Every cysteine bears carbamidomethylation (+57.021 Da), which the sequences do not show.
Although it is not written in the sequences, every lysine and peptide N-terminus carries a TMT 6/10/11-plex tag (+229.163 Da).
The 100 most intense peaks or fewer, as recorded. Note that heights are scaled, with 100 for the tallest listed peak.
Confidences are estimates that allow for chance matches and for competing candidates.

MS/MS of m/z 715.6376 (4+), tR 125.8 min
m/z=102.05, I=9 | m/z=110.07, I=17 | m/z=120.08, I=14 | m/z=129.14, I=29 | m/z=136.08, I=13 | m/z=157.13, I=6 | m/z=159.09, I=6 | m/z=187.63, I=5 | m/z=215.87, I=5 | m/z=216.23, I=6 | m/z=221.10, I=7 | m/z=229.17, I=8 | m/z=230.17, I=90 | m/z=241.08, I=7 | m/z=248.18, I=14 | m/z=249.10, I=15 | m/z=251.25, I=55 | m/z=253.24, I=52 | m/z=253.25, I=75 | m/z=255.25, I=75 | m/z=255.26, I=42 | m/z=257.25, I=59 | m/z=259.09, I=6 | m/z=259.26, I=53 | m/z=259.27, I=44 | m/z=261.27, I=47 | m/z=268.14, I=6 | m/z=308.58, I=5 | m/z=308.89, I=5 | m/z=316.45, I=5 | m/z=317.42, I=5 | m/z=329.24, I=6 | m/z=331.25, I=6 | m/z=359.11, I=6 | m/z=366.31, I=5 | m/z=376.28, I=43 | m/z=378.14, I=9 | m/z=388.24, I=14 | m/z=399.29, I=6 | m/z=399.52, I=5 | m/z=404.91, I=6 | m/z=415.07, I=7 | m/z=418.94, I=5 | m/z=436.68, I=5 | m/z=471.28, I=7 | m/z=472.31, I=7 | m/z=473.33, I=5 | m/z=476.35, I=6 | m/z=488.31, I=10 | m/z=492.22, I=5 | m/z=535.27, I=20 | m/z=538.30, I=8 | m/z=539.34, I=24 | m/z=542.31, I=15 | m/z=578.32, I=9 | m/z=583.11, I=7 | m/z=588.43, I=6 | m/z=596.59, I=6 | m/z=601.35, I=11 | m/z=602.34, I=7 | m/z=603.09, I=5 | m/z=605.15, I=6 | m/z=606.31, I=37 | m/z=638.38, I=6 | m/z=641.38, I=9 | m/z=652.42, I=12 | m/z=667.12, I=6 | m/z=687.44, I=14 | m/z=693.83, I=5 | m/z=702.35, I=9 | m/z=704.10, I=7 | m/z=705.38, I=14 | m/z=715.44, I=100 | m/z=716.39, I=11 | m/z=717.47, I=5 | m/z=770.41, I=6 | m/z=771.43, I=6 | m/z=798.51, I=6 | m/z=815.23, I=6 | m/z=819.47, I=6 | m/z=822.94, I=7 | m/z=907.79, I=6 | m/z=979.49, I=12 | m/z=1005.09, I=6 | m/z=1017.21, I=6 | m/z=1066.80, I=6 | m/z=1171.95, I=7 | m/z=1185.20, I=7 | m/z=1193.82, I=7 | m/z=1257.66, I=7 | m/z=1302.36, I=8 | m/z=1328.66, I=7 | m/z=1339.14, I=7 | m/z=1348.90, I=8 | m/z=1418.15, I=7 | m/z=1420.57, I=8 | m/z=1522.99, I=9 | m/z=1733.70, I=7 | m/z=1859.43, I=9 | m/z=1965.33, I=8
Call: SAM[+15.9949]AVEESSDEINKEILYK
P(correct): 0.90
Modifications: oxidation on M3; Calculated mass: 2858.5192 Da; Cleavages seen: 7 of 18; Organism: Mytilus galloprovincialis; Observed mass: 2858.521 Da; Stretches of unproven order: S1-A2, E6-I16
Ions assigned: y1 at 376.28 | y2 at 539.34 | y3 at 652.42 | b2 at 388.24 | b3 at 535.27 | b4 at 606.31 | b5 at 705.38 | b3-CH4SO at 471.28 | b4-CH4SO at 542.31 | b5-CH4SO at 641.38 | a4 at 578.32 | immonium E at 102.05 | immonium Y at 136.08 | whole tag at 230.17 | reporter ion at 129.14

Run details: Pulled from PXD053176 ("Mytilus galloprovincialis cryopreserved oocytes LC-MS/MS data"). The sample originates from Mytilus galloprovincialis. Sample conditions: material: oocytes; multiplexed conditions: seawater control, DMSO 1.5 M, ethylene glycol 1.5 M, each cryoprotectant with flash freezing or monitored slow freezing; fraction: 4. The digestion used trypsin. The mass spectrometer used for acquisition was LTQ Orbitrap Elite.